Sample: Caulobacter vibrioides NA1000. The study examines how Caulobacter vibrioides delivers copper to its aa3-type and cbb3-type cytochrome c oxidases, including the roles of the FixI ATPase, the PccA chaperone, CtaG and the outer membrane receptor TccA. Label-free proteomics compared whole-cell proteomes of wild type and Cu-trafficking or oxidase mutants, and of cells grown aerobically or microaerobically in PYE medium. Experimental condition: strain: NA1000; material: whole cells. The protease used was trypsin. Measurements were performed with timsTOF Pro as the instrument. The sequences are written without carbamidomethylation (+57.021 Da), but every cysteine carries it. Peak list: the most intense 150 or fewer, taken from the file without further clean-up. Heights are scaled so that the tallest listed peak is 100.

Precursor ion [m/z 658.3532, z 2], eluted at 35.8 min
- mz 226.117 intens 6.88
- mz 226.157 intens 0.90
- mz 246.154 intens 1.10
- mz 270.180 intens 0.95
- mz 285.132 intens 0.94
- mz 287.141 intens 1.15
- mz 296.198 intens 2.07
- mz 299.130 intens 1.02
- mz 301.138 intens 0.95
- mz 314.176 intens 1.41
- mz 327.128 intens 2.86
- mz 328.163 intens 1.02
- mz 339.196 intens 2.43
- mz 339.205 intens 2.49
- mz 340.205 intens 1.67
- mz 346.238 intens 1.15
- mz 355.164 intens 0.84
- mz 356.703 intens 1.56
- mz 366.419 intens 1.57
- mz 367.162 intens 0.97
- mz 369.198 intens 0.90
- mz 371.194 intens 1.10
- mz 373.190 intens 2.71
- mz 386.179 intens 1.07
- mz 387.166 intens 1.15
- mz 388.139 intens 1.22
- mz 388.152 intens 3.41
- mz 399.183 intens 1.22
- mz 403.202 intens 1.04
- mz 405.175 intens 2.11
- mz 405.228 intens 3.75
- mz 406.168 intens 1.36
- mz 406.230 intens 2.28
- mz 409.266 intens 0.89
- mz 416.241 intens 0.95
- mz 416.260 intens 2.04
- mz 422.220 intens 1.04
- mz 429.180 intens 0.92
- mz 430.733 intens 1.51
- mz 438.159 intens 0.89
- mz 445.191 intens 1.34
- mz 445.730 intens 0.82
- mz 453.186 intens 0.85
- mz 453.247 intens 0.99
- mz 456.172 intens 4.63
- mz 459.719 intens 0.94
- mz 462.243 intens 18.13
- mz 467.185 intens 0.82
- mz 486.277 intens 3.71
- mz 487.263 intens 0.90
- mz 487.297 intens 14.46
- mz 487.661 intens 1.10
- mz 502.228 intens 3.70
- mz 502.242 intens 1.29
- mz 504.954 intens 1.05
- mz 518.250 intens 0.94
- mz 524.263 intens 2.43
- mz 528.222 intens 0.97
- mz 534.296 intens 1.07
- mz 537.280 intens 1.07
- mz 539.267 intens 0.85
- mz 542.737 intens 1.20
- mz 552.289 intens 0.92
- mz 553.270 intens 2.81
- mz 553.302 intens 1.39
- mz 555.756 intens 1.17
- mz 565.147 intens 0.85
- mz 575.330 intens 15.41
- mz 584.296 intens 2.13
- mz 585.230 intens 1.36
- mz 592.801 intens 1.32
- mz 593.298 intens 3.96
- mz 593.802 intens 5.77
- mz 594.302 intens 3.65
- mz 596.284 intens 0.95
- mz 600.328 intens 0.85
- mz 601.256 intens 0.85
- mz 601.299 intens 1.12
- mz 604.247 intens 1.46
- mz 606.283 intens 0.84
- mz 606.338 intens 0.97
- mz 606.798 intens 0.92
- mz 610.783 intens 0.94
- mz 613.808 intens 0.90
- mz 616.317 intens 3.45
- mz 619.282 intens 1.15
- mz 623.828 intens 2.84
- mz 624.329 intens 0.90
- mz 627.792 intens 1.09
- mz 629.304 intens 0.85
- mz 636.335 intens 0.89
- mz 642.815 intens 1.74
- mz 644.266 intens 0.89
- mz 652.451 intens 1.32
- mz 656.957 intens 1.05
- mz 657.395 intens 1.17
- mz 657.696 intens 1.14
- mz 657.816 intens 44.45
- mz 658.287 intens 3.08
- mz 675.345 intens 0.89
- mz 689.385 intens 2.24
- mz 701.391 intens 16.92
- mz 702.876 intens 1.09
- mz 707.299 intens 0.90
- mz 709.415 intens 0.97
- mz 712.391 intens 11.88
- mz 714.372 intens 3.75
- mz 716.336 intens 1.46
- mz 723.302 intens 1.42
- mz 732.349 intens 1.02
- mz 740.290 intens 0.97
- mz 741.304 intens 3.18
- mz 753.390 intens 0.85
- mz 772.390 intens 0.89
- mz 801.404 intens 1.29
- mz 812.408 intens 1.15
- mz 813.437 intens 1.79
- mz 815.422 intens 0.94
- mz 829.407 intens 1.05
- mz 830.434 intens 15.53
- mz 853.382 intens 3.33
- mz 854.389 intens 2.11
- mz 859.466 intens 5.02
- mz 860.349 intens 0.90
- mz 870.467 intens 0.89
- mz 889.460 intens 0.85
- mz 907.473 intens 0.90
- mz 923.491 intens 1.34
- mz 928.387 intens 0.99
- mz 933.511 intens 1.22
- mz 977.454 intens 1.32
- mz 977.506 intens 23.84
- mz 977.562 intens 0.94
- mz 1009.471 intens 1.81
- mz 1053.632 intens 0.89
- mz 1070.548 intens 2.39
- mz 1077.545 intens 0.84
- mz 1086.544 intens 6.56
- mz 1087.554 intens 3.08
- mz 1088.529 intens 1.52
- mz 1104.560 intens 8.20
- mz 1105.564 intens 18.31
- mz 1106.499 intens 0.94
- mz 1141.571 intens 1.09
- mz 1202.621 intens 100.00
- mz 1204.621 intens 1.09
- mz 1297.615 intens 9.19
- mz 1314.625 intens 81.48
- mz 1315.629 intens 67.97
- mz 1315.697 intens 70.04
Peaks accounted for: 246.154: y2; 339.205: b3; 387.166: QFE-H2O internal; 405.175: QFE internal; 416.260: y4; 486.277: b4; 487.297: y5; 502.228: PQFE internal; 592.801: y11-H2O 2+; 593.298: y11-NH3 2+; 593.802: y11-NH3 2+ iso1; 594.302: y11-NH3 2+ iso2; 601.299: PQFEV internal; 701.391: y7; 714.372: b6; 812.408: y8-H2O; 829.407: b7; 830.434: y8; 977.506: y9; 1070.548: b10; 1088.529: y10-NH3; 1105.564: y10; 1141.571: b11; 1202.621: y11; 1315.697: prec
Candidates:
1) IPQFEVDAAVAR	99%
PTMs: none
Molecular formula: C59H94N16O18
Calculated monoisotopic mass: 1314.6932 Da
Explained intensity: 41%
Backbone bonds with an ion: 10 of 11
Observed mass: 1314.692 Da
Residues the ladder does not order: A9-V10